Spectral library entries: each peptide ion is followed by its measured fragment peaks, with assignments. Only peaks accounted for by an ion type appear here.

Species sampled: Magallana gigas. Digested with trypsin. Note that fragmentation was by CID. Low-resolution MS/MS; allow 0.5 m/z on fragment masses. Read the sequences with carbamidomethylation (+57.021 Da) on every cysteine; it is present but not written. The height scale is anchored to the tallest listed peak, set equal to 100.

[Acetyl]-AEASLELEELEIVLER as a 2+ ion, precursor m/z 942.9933
304.34 8 y2
417.31 53 y3
496.35 12 b5-H2O
516.37 44 y4
629.49 41 y5
643.40 19 b6
756.49 20 b7
758.55 55 y6
871.59 20 y7
886.51 13 y15^2+
934.02 8 prec-H2O^2+
1000.64 25 y8
1014.45 21 b9
1127.56 37 b10
1129.68 23 y9
1242.84 11 y10
1256.58 30 b11
1353.83 10 y11-H2O
1369.69 60 b12
1371.83 7 y11
1468.78 100 b13
1581.93 33 b14
1711.07 10 b15
ID confidence: 0.99

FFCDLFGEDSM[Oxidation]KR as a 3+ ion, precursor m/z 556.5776
267.21 12 a2
295.22 6 b2
455.16 4 b3
493.23 4 y8^2+
549.86 6 y9^2+
607.50 12 y10^2+
687.55 100 y11^2+
760.71 12 y12^2+
ID confidence: 0.99

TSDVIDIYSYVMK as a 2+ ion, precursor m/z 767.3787
278.26 3 y2
286.18 6 b3-H2O
304.21 11 b3
375.31 11 a4
377.33 3 y3
385.22 4 b4-H2O
403.26 17 b4
488.34 5 a5
498.23 10 b5-H2O
516.29 19 b5
522.27 3 y4-H2O
540.29 14 y4
613.21 6 b6-H2O
627.37 28 y5
628.38 4 y5 isotope
631.30 13 b6
726.43 10 b7-H2O
744.48 34 b7
745.51 9 b7 isotope
758.20 15 prec-H2O^2+
790.40 76 y6
791.41 12 y6 isotope
889.43 5 b8-H2O
903.49 24 y7
904.52 5 y7 isotope
907.48 13 b8
908.49 3 b8 isotope
976.59 4 b9-H2O
994.51 7 b9
995.55 4 b9 isotope
1018.47 100 y8
1019.48 25 y8 isotope
1131.58 71 y9
1132.59 17 y9 isotope
1139.50 4 b10-H2O
1157.43 5 b10
1230.64 7 y10
1256.53 6 b11
1345.63 10 y11
1346.69 3 y11 isotope
1387.63 5 b12
ID confidence: 0.99